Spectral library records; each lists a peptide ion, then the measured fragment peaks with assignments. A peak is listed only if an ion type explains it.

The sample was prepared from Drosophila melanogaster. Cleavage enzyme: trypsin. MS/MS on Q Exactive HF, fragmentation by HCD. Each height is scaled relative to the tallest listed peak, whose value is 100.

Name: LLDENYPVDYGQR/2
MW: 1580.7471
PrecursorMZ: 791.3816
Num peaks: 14
136.076 28 immonium Y
175.118 8 y1+
197.129 4 PV internal
199.181 32 a2+
245.075 8 DE internal
359.119 6 DEN internal
360.196 4 y3+
523.262 37 y4+
638.288 6 y5+
834.413 100 y7+
997.477 16 y8+
1111.537 13 y9+
1240.542 6 y10+
1355.580 15 y11+
Certainty: near certain, 99%

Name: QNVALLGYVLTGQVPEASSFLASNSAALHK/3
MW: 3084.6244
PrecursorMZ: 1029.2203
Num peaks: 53
215.139 5 LT internal
225.098 3 b2-H2O+
226.081 3 b2-NH3+
227.103 8 PE internal
243.109 12 b2+
284.172 6 y2+
285.155 8 NVA internal
287.136 10 TGQ internal
298.139 8 PEA internal
320.161 6 GYV internal
324.166 3 b3-H2O+
325.150 15 b3-NH3+
342.174 11 b3+
385.171 3 PEAS internal
386.203 6 TGQV internal
395.204 3 b4-H2O+
396.186 26 b4-NH3+
397.254 3 y3+
398.240 3 NVAL internal
400.218 3 LTGQ internal
413.212 7 b4+
433.244 3 LGYV internal
468.292 5 y4+
509.273 12 b5-NH3+
526.297 8 b5+
622.355 7 b6-NH3+
639.381 6 b6+
679.379 6 b7-NH3+
740.403 3 y7+
815.415 17 y16++
827.441 17 y8+
841.458 3 b8-H2O+
842.445 6 b8-NH3+
859.465 8 b8+
898.473 23 y9+
940.530 5 b9-H2O+
941.502 3 b9-NH3+
958.533 6 b9+
959.544 6 b9+ isotope
1007.997 3 y20++
1011.557 12 y10+
1071.614 6 b10+
1114.097 3 y22++
1158.622 8 y11+
1245.646 12 y12+
1332.699 15 y13+
1339.723 3 b13-H2O+
1403.715 9 y14+
1611.800 7 y16-H2O+
1612.797 11 y16-NH3+
1629.826 100 y16+
1728.885 8 y17+
1913.963 8 y19+
Certainty: near certain, 99%

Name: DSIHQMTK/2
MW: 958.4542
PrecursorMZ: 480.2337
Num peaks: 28
74.061 5 immonium T
84.045 5 immonium Q-NH3
84.082 61 immonium K-NH3
86.097 100 immonium L/I
88.040 9 a1+
101.108 4 immonium K
104.053 59 immonium M
110.072 56 immonium H
129.103 83 y1-H2O+
130.087 36 y1-NH3+
147.113 61 y1+
175.072 15 a2+
203.066 14 b2+
248.160 16 y2+
266.124 18 HQ internal
322.663 26 y5++
379.204 17 y3+
422.723 14 y7++
453.209 12 b4+
471.231 5 precursor-H2O++
471.716 16 precursor-NH3++
489.247 4 y4-H2O+
507.261 16 y4+
581.271 19 b5+
626.316 4 y5-H2O+
644.321 48 y5+
712.308 4 b6+
757.406 4 y6+
Certainty: near certain, 99%

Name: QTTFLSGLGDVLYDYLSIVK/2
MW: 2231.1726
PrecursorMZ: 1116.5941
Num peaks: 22
171.113 36 GL internal
201.123 10 LS internal
212.103 14 b2-H2O+
230.113 47 b2+
246.181 11 y2+
313.149 30 b3-H2O+
446.297 40 y4+
460.221 16 b4-H2O+
461.202 72 b4-NH3+
573.301 11 b5-H2O+
574.290 37 b5-NH3+
722.441 51 y6+
837.472 17 y7+
1000.531 46 y8+
1212.678 35 y10+
1327.709 11 y11+
1384.734 86 y12+
1395.696 100 b13+
1497.793 13 y13+
1554.822 44 y14+
1641.882 73 y15+
1754.961 17 y16+
Certainty: near certain, 99%

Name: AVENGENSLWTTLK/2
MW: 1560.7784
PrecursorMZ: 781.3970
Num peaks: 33
129.102 5 y1-H2O+
130.087 10 y1-NH3+
143.118 100 a2+
147.113 18 y1+
159.091 3 immonium W
171.113 56 b2+
187.072 3 GE internal
201.123 5 SL internal
202.081 2 NS internal
226.081 17 EN-H2O internal
229.119 8 VE internal
244.092 3 EN internal
260.196 13 y2+
283.103 5 ENG-H2O internal
300.156 3 b3+
301.114 5 ENG internal
361.246 21 y3+
454.193 5 b5-NH3+
462.291 42 y4+
630.363 3 y5-H2O+
648.371 47 y5+
761.457 16 y6+
848.486 21 y7+
945.506 3 y8-NH3+
962.534 36 y8+
1091.568 12 y9+
1131.578 3 y10-NH3+
1148.591 32 y10+
1245.616 5 y11-NH3+
1262.642 32 y11+
1373.649 4 y12-H2O+
1374.653 10 y12-NH3+
1391.674 19 y12+
Certainty: near certain, 99%